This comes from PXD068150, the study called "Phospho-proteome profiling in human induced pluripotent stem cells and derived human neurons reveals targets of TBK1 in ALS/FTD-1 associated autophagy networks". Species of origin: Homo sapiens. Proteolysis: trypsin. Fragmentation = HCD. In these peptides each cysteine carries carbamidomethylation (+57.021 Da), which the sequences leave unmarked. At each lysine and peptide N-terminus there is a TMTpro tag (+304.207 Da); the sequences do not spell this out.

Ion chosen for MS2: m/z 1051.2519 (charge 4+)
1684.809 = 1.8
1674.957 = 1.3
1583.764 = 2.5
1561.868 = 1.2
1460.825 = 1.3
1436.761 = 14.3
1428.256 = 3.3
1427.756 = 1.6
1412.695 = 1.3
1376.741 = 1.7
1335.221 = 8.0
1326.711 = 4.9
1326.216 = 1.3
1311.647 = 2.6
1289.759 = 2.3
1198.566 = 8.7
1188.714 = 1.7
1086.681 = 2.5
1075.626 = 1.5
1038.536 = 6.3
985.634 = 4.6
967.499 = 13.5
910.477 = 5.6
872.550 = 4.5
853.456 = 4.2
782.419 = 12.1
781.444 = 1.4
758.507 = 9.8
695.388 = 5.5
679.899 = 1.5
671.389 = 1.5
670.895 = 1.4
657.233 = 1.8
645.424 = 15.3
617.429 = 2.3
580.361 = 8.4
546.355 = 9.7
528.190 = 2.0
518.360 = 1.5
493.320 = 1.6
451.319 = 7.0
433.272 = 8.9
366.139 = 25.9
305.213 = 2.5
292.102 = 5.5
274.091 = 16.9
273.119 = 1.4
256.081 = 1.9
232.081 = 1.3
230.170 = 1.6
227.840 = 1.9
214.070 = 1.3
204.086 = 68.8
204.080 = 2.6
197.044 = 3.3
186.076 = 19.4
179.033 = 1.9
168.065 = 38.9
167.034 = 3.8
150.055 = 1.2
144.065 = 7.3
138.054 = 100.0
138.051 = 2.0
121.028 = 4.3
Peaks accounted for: 451.319 [y1 +K], 580.361 [y2 +E], 695.388 [y3 +D], 782.419 [y4 +S], 853.456 [y5 +A], 910.477 [y6 +G], 967.499 [y7 +G], 1038.536 [y8 +A], 1198.566 [y9 +C], 1311.647 [y10 +L], 1412.695 [y11 +T], 1583.764 [y13 +GN], 1684.809 [y14 +T], 433.272 [b1 +Q], 546.355 [b2 +L], 645.424 [b3 +V], 758.507 [b4 +L], 872.550 [b5 +N], 985.634 [b6 +L], 1086.681 [b7 +T], 518.360 [a2], 617.429 [a3], 138.054 [ox HexNAc fragment], 144.065 [ox HexNAc fragment], 168.065 [ox HexNAc-2H2O], 186.076 [ox HexNAc-H2O], 204.086 [ox HexNAc], 274.091 [ox NeuAc-H2O], 292.102 [ox NeuAc], 366.139 [ox HexHexNAc], 528.190 [ox Hex2HexNAc], 657.233 [ox HexHexNAcNeuAc], 1335.221 [Y0++], 1436.761 [Y1++], 273.119 [TGN internal], 305.213 [tag ion]
Call: QLVLNLTGNTLCAGGASDEK with an N-glycan of about 1533 Da, composition not settled (confidence 0.90)